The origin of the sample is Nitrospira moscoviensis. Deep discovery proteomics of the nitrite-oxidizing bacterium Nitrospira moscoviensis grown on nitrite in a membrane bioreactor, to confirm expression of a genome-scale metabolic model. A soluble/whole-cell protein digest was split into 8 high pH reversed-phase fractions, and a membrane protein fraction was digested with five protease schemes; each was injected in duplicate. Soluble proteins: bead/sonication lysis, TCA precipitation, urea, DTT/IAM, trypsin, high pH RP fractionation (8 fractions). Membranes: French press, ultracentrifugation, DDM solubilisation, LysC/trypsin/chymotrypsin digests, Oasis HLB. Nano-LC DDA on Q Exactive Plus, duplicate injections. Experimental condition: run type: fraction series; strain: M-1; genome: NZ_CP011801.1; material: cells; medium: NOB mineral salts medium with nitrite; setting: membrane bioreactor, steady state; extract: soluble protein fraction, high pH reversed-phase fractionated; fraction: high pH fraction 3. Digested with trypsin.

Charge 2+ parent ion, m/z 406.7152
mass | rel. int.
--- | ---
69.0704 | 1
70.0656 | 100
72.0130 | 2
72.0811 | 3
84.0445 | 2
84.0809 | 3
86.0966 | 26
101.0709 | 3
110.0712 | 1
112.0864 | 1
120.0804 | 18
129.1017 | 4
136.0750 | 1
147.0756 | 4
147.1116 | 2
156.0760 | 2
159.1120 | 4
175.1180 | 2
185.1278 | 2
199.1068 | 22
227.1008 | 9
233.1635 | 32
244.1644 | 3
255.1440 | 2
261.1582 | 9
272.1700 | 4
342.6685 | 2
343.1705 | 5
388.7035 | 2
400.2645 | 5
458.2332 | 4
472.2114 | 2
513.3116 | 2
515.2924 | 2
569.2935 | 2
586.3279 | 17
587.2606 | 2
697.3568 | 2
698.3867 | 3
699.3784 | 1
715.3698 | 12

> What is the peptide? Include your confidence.
PEADRPK - 0.99

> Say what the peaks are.
70.07 is immonium P; 84.04 is immonium E-H2O; 84.08 is immonium K-NH3; 112.09 is immonium R-NH3; 129.10 is y1-H2O; 147.11 is y1; 199.11 is a2; 227.10 is b2; 244.16 is y2; 343.17 is int(ADR); 400.26 is y3; 472.21 is int(EADR); 515.29 is y4; 586.33 is y5; 697.36 is y6-H2O; 715.37 is y6

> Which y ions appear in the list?
y1, y2, y3, y4, y5 and y6.

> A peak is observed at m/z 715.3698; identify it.
m/z: 715.3698 | Ion: y6 | Description: the last 6 residues (EADRPK), charge 1+